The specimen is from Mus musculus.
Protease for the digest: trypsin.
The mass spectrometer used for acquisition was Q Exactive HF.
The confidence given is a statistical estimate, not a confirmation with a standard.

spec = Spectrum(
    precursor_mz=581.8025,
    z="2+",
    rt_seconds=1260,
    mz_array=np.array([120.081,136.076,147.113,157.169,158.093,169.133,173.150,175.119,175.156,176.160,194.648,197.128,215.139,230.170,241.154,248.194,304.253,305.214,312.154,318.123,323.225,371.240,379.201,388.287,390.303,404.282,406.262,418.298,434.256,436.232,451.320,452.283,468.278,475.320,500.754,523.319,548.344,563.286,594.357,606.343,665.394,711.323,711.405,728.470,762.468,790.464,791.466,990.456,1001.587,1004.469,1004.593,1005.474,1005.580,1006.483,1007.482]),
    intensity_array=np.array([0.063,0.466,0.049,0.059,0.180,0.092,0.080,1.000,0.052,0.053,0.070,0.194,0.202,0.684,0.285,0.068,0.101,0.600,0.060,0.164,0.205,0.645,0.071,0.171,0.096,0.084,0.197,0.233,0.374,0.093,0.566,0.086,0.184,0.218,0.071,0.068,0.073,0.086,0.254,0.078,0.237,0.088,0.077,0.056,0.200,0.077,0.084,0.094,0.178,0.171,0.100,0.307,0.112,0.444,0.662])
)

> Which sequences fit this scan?
1. (tmtpro)-FAAAYC(cam)R	95%

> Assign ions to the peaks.
F immonium at 120.08, Y immonium at 136.08, y1-NH3 at 158.09, y1 at 175.12, intact tag at 305.21, y2-NH3 at 318.12, b1 at 452.28, b2 at 523.32, b3 at 594.36, b4 at 665.39, y6 at 711.32

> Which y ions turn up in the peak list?
y1 and y6.

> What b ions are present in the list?
b1, b2, b3 and b4.

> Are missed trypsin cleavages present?
No, none.

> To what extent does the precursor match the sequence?
Theory gives m/z 581.8036; the error is then -1.8 ppm.